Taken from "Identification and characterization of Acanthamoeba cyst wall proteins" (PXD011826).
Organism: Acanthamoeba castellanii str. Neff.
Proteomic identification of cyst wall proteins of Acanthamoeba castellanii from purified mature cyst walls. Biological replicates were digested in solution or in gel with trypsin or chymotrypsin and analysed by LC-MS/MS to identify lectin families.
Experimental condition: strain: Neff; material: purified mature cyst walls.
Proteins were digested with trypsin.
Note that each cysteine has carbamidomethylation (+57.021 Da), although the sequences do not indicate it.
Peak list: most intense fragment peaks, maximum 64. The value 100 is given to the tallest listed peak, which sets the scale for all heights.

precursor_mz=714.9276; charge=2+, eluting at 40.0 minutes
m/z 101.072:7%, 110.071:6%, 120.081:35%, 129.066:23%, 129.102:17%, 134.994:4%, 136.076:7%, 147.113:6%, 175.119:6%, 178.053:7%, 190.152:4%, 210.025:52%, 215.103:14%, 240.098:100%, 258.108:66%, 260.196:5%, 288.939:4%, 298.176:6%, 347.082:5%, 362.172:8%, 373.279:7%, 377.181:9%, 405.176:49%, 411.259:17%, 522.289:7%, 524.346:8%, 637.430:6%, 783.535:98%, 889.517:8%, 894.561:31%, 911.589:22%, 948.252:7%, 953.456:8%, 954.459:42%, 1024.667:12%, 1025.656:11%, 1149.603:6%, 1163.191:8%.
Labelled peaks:
147.113 → y1 +K
260.196 → y2 +L
373.279 → y3 +I
783.535 → y7
911.589 → y8 +Q
1024.667 → y9 +L
258.108 → b2 +[+42.0106]-SQ
405.176 → b3 +F
129.102 → y1-H2O
894.561 → y8-NH3
240.098 → b2-H2O
377.181 → a3
298.176 → internal PSI
411.259 → internal PSII
524.346 → internal PSIII
637.430 → internal PSIIIL
101.072 → imm(Q)
120.081 → imm(F)
Putative peptide: [+42.0106]-SQFLQPSIIILK - 99%
Modified residues: acetylation on the N-terminus
Bonds covered: 7 of 11
Precursor neutral mass: 1427.841 Da
Residues whose order the peaks leave open: S1-Q2, P6-I9